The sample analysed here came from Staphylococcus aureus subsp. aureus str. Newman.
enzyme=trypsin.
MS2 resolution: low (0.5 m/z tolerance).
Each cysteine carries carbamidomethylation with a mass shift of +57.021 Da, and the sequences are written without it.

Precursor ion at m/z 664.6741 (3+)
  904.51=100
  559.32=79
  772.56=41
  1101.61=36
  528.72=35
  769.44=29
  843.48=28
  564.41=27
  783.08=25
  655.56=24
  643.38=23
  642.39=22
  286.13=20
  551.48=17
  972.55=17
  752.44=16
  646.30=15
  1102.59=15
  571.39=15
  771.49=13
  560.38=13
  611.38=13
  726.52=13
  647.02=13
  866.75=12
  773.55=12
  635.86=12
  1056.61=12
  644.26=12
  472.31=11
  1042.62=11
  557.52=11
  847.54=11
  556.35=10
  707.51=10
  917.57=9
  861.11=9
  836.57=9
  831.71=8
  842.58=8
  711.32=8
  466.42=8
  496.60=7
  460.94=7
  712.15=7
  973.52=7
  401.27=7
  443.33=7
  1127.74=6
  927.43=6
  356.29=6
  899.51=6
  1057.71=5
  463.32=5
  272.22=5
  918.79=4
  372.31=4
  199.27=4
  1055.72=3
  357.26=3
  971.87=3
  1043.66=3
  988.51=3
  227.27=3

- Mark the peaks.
  904.51,y_17++ or b_18++
843.48,b_8-H2O
783.08,y_15++
643.38,y_13++
642.39,y_6
571.39,y_5
771.49,y_7
611.38,b_12++
726.52,y_14++
557.52,y_11-H2O++
847.54,y_16++
707.51,b_6
861.11,b_17++
842.58,y_8
711.32,b_14++
899.51,y_9
272.22,y_2

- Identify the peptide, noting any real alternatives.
  AINEIR(+10)PGMTGAEADAISR(+10)
Confidence: very strong

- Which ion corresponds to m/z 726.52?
  m/z 726.52 represents y_14++, namely the last 14 residues (RPGMTGAEADAISR), charge 2+.

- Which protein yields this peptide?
  Proline dipeptidase (NWMN_1434, A0A0H3KCW8), residues 250 to 268.

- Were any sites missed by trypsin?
  No.

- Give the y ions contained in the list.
  y2, y5, y6, y7, y8, y9, y13, y14, y15 and y16.